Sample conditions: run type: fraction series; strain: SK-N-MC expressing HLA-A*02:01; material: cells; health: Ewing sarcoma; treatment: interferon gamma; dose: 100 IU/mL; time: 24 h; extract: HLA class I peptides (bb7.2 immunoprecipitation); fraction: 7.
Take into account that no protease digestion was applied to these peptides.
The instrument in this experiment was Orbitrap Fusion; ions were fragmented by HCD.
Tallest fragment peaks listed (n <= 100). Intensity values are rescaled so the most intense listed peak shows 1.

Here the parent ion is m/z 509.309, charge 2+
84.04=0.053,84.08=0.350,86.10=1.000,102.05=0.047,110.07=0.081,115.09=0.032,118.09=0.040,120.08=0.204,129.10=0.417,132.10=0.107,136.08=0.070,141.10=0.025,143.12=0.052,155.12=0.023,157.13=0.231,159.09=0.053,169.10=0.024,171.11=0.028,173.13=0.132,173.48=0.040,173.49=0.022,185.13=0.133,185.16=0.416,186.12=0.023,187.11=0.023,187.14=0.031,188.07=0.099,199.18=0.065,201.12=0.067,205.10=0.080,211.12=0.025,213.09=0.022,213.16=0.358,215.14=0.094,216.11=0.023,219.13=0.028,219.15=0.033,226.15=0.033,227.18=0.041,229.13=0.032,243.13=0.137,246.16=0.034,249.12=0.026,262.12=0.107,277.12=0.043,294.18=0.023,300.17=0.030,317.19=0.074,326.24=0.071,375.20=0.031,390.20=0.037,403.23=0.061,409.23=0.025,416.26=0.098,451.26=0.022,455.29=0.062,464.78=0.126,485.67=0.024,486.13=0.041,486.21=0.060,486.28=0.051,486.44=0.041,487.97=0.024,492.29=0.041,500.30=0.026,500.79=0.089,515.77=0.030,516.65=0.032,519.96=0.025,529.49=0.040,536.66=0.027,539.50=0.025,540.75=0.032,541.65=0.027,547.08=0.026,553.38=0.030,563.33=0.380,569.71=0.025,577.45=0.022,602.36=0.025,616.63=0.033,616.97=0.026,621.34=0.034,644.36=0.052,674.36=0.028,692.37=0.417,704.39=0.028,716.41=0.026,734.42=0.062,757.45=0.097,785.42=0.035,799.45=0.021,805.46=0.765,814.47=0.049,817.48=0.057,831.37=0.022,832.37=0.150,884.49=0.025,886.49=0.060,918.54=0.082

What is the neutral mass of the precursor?
1016.603 Da, i.e. (m/z − 1.00728) × 2.

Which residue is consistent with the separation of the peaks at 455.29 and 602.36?
The spacing comes out at 147.07. That corresponds to phenylalanine (F), residue mass 147.07.

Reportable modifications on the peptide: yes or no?
Negative.

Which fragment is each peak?
Imm-E-H2O at 84.04, Imm-L/I at 86.10, Imm-E at 102.05, Imm-F at 120.08, internal VA-CO at 143.12, internal VA at 171.11, a2 at 185.16, internal LL-CO at 199.18, b2 at 213.16, internal LE-CO at 215.14, internal LL at 227.18, y2-NH3 at 229.13, internal LE at 243.13, y2 at 246.16, internal EF-CO at 249.12, internal EF at 277.12, y3-NH3 at 300.17, y3 at 317.19, b3 at 326.24, internal LEF at 390.20, y7++ at 403.23, y4 at 416.26, y8-NH3++ at 451.26, b4 at 455.29, b8++ at 464.78, parent-H2O++ at 500.30, parent-NH3++ at 500.79, y5 at 563.33, b5 at 602.36, y6-H2O at 674.36, y6 at 692.37, y7 at 805.46, y8 at 918.54

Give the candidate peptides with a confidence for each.
VLLEFVARA (99%)

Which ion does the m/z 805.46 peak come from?
The annotation at m/z 805.46 is y7, which stands for the last 7 residues (LEFVARA), charge 1+.